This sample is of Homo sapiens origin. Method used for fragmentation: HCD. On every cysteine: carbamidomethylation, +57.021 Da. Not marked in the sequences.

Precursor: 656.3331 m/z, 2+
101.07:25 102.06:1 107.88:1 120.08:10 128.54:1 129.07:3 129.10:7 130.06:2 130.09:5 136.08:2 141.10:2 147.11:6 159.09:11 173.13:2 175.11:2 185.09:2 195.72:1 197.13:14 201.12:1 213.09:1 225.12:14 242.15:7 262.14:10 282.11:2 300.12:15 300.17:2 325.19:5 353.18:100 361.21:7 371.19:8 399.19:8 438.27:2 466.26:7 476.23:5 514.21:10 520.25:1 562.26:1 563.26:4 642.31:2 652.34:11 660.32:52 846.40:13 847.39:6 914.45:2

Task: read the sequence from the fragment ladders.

The precursor has m/z 656.3331 and charge 2+, which gives a neutral mass of 1310.652 Da.

y series, C-terminal end first, starting from the mass of water plus a proton (19.018):
y1 147.11: +128.09 = K
y2 262.14: +115.03 = D
y3 361.21: +99.07 = V
y4 476.23: +115.02 = D
y5 563.26: +87.03 = S
y6 660.32: +97.06 = P
y7 846.40: +186.08 = W
What is left from the last y ion to MH+: 465.26 = an open gap

Stepping through the b ions from the N-terminus, beginning from a proton (1.007):
b? 225.12: +224.11 = an open gap
b? 353.18: +128.06 = Q
b? 466.26: +113.08 = L/I
b? 652.34: +186.08 = W

Combined: <gap 224.11>QLWPSDVDK. These steps give only the mass of each gap. I and L are not distinguished.

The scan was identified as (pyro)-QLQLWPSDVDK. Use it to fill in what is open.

Gap 224.11 -> (pyro)-QL (224.116)
Whole peptide: calculated 1310.651 Da, measured 1310.652.

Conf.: very high, 99%
Peaks accounted for:
353.18,b3
660.32,y6
101.07,immonium Q
300.12,int. PSD
225.12,b2
197.13,a2
846.40,y7
652.34,b5
159.09,immonium W
262.14,y2
514.21,int. PSDVD
399.19,int. PSDV
361.21,y3
129.10,y1-H2O
242.15,int. LQ
466.26,b4
147.11,y1
476.23,y4
325.19,a3
130.09,y1-NH3
563.26,y5
300.17,int. LW
438.27,a4
185.09,int. PS
642.31,y6-H2O
282.11,int. PSD-H2O